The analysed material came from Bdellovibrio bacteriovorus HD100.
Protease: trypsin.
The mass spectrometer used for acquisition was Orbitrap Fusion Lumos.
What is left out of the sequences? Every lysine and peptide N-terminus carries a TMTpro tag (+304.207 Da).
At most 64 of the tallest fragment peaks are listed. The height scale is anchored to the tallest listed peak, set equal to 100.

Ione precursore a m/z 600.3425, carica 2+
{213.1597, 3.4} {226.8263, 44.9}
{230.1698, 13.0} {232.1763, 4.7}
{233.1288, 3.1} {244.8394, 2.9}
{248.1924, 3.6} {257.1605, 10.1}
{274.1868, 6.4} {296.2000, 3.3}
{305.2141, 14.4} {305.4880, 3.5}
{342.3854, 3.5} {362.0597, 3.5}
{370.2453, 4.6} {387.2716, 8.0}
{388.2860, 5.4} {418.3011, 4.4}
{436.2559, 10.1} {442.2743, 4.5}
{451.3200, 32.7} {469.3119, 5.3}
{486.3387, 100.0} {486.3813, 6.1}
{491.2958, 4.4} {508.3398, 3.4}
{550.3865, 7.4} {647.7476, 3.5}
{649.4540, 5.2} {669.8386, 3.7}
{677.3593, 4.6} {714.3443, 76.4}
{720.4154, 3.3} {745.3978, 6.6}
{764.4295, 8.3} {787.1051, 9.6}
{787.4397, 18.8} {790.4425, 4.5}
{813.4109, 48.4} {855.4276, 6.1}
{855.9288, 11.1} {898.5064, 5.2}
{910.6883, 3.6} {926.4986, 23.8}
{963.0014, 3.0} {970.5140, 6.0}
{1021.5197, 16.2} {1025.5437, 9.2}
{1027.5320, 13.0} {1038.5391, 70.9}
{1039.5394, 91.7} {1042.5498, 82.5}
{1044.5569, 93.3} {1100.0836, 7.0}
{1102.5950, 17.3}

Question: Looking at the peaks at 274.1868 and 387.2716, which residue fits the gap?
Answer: The distance between the peaks is 113.0848, which fits the residue mass of leucine or isoleucine (L/I), 113.0841.

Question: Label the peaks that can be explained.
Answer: y2-NH3 257.16; y2 274.19; intact tag 305.21; y3-NH3 370.25; y3 387.27; b1 436.26; y4-NH3 469.31; y4 486.34; b3 714.34; y6 764.43; b4 813.41; a5 898.51; b5 926.50

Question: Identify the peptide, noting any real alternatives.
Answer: MYDVLVR - 85%

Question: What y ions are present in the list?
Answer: y2, y3, y4 and y6.

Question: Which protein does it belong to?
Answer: ATP-dependent DNA helicase RecG (recG, Q6MKR1), residues 87 to 93.

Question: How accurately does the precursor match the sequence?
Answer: The m/z should be 600.3425 in theory, so the error is 0.0 ppm.